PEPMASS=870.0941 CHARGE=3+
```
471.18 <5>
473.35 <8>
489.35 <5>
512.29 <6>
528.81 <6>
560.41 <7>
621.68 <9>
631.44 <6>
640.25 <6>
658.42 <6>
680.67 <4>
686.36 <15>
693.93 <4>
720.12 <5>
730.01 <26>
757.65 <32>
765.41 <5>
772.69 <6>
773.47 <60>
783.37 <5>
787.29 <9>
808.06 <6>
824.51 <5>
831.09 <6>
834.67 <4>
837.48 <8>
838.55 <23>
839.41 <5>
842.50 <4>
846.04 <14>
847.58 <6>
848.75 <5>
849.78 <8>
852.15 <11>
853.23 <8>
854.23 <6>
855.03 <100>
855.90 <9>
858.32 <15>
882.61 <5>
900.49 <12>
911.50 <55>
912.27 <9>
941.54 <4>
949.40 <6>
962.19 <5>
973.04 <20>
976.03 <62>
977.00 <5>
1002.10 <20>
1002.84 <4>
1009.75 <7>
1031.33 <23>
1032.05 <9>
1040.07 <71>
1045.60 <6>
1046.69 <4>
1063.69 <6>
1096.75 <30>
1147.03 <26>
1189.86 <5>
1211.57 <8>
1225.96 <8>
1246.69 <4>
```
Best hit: VSETLQEIYSSEWDGHEELK[+229.1629], secure
Formula: C112[13C]4H175N26[15N]O41
Calculated monoisotopic mass: 2607.2543 Da
Error: +2.4 ppm
Intensity explained: 59%
Bonds covered: 12 of 19
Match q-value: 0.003
From protein: Bridging integrator 2 (BIN2, Q9UBW5)
Residues: 81-100
Species: Homo sapiens
Order not fixed by the main ion series: V1-S2, E12-D14, G15-E18, L19-K20
What each peak is:
```
471.18 <5> [none]
473.35 <8> [none]
489.35 <5> [y2]
512.29 <6> [b5-H2O]
528.81 <6> [none]
560.41 <7> [none]
621.68 <9> [none]
631.44 <6> [none]
640.25 <6> [none]
658.42 <6> [b6]
680.67 <4> [none]
686.36 <15> [y9^2]
693.93 <4> [none]
720.12 <5> [none]
730.01 <26> [y10^2]
757.65 <32> [none]
765.41 <5> [none]
772.69 <6> [none]
773.47 <60> [y11^2]
783.37 <5> [none]
787.29 <9> [b7]
808.06 <6> [none]
824.51 <5> [none]
831.09 <6> [none]
834.67 <4> [none]
837.48 <8> [none]
838.55 <23> [none]
839.41 <5> [none]
842.50 <4> [none]
846.04 <14> [y12-H2O^2]
847.58 <6> [none]
848.75 <5> [none]
849.78 <8> [none]
852.15 <11> [none]
853.23 <8> [none]
854.23 <6> [none]
855.03 <100> [y12^2]
855.90 <9> [none]
858.32 <15> [none]
882.61 <5> [none]
900.49 <12> [b8]
911.50 <55> [y13^2]
912.27 <9> [none]
941.54 <4> [y6]
949.40 <6> [none]
962.19 <5> [none]
973.04 <20> [none]
976.03 <62> [y14^2]
977.00 <5> [none]
1002.10 <20> [none]
1002.84 <4> [none]
1009.75 <7> [none]
1031.33 <23> [none]
1032.05 <9> [none]
1040.07 <71> [y15^2]
1045.60 <6> [b9-H2O]
1046.69 <4> [b9-H2O+i]
1063.69 <6> [b9]
1096.75 <30> [y16^2]
1147.03 <26> [y17^2]
1189.86 <5> [none]
1211.57 <8> [y18^2]
1225.96 <8> [none]
1246.69 <4> [none]
```

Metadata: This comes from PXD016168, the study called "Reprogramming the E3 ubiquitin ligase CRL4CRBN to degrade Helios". Origin (species): Homo sapiens. Sample conditions: run type: fraction series; strain: Jurkat; material: cells; health: T-cell acute lymphoblastic leukemia cell line; time: 4 hours; tmt channels: vehicle (DMSO) x3, ALV1 1 µM, ALV2 1 µM; fraction: 8. Protease for the digest: trypsin. The measurements used Orbitrap Fusion Lumos as the mass spectrometer and CID for fragmentation. Fragment m/z values are accurate only to about 0.5.